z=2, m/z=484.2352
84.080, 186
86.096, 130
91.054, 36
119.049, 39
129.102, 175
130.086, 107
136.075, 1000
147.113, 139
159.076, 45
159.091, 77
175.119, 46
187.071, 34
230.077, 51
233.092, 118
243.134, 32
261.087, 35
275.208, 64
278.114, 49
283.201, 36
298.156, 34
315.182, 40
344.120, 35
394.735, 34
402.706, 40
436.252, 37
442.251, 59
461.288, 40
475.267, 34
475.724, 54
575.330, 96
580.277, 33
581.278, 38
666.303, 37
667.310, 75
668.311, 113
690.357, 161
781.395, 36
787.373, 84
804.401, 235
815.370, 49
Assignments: 84.08 [imm K-NH3] | 129.10 [y1-H2O] | 130.09 [y1-NH3] | 136.08 [imm Y] | 147.11 [y1] | 159.09 [imm W] | 230.08 [internal ND] | 261.09 [b2-NH3] | 275.21 [y2] | 278.11 [b2] | 315.18 [internal WK] | 344.12 [internal NDN] | 402.71 [y6 2+] | 461.29 [y3] | 475.72 [p-NH3 2+] | 575.33 [y4] | 690.36 [y5] | 787.37 [y6-NH3] | 804.40 [y6]
ID: YNDNWKK (99%)
Modified residues: none | Monoisotopic mass: 966.4559 Da | Mass error: -0.1 ppm | Explained intensity: 71% | Backbone bonds with an ion: 6 of 6 | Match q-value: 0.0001 | Source protein: Uncharacterized protein (KIW84_072900, A0A9D4ZXX7) | Location: 53-59 | Taxon: Pisum sativum | Order not shown by the fragments: none

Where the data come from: Organism of origin: Lathyrus oleraceus. Conditions of this sample: material: chloroplast membrane fraction; extract: sucrose gradient membrane fraction, in-gel tryptic digest. enzyme=trypsin. Note that the instrument was Orbitrap Eclipse.